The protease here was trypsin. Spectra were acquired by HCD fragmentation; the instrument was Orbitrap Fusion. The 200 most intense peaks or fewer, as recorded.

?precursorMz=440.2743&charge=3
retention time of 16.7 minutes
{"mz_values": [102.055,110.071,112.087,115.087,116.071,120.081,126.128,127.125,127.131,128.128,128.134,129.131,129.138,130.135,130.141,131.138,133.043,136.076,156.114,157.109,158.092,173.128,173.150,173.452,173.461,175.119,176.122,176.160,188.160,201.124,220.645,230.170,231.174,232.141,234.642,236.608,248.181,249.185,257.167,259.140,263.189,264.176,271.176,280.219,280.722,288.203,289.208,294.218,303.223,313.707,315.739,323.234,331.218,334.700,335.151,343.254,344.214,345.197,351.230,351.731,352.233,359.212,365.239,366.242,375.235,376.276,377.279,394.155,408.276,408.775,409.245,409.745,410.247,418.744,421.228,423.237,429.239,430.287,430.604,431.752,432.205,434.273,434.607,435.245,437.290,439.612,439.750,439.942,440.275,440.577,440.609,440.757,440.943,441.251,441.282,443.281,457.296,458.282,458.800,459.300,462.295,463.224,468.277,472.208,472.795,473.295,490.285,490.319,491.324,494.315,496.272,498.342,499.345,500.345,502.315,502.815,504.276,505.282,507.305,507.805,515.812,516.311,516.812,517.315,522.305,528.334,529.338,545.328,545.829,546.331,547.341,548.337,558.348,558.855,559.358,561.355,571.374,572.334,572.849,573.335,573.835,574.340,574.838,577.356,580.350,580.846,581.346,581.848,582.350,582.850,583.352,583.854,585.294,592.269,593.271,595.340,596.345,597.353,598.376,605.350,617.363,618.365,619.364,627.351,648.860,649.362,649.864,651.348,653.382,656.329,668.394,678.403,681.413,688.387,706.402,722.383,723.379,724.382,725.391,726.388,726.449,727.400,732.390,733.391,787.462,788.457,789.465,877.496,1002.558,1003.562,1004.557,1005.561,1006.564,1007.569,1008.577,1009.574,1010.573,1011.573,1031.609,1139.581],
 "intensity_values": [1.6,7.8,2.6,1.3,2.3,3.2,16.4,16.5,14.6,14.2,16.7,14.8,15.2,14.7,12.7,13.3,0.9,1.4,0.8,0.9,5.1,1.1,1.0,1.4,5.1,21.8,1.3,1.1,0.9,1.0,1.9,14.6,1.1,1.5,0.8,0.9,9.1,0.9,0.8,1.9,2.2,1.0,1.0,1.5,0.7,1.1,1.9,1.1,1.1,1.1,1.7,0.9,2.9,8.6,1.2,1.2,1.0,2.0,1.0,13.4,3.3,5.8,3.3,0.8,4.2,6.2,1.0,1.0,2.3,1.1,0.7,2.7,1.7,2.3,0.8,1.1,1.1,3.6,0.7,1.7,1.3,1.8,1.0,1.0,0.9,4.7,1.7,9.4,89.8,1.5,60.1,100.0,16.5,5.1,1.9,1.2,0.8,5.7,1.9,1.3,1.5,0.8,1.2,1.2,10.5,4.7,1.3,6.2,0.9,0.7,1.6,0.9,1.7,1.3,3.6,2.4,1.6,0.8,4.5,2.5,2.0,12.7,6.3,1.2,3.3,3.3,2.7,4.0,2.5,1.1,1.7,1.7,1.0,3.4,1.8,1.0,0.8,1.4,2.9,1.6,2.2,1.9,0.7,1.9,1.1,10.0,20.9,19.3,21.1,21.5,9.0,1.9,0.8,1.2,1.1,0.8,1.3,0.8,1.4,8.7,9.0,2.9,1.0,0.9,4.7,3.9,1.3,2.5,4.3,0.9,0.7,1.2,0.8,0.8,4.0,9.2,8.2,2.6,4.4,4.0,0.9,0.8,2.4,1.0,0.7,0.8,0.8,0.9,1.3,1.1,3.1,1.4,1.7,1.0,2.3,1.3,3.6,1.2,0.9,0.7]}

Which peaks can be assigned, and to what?
y1 +R 175.119, y2 +I 288.203, y3 +S 375.235, y4 +E 504.276, y5 +I 617.363, y6 +D 732.390, b1(2+) +(tmt)-K(tmt) 294.218, b2(2+) +D 351.731, b3(2+) +I 408.276, b4(2+) +E 472.795, b5 +S 1031.609, b5(2+) 516.311, b6(2+) +I 572.849, y1-H2O 157.109, y1-NH3 158.092, y2-NH3 271.176, b5-H2O(2+) 507.305, precursor-H2O(3+) 434.273, precursor(3+) 440.275, immonium E 102.055, immonium R-NH3 112.087, cleaved tag 230.170, reporter 126.128, reporter 127.125, reporter 127.131, reporter 128.128, reporter 128.134, reporter 129.131, reporter 129.138, reporter 130.135, reporter 130.141, reporter 131.138, y1 isotope 176.122, cleaved tag isotope 231.174, b2(2+) isotope 352.233, b3(2+) isotope 408.775, precursor-H2O(3+) isotope 434.607, precursor(3+) isotope 440.609, precursor(3+) 2nd isotope 440.943, precursor(3+) 3rd isotope 441.282, b4(2+) isotope 473.295, y4 isotope 505.282, b5-H2O(2+) isotope 507.805, b5(2+) isotope 516.812, b5(2+) 2nd isotope 517.315, y5 isotope 618.365, y5 2nd isotope 619.364, y6 isotope 733.391

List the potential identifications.
1) (tmt)-K(tmt)DIESIR 99%

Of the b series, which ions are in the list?
b1, b2, b3, b4, b5 and b6.

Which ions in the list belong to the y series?
y1, y2, y3, y4, y5 and y6.

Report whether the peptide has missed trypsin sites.
n = 1; after K1.

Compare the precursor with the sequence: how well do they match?
Expected m/z 440.2747; deviation -0.9 ppm.